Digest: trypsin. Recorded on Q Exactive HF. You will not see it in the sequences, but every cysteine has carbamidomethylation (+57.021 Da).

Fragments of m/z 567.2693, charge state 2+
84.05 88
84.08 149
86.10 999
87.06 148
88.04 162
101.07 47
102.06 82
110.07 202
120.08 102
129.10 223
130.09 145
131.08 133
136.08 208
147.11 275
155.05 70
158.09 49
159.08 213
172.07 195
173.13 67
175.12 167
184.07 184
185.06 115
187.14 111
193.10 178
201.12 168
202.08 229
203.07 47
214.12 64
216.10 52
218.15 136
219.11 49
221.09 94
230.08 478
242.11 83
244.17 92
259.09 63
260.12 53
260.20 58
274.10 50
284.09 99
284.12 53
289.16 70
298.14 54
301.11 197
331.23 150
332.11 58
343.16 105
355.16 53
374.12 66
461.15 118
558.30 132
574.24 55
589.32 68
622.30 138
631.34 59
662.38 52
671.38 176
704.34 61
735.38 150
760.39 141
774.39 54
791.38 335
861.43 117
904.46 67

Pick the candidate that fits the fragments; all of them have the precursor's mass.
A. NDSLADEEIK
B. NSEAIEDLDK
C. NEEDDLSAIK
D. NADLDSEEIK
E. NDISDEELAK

NDISDEELAK, candidate E. How many b and y ions does each candidate match? 5 for A, 2 for B, 3 for C, 3 for D and 8 for E.

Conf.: firm, 99%
Annotation:
147.11  y1
218.15  y2
331.23  y3
589.32  y5
791.38  y7
904.46  y8
230.08  b2
343.16  b3
129.10  y1-H2O
130.09  y1-NH3
201.12  y2-NH3
87.06  a1
202.08  a2
332.11  SDE internal
374.12  DEE internal
461.15  SDEE internal
84.05  imm. E-H2O
84.08  imm. K-NH3
86.10  imm. L/I
88.04  imm. D
102.06  imm. E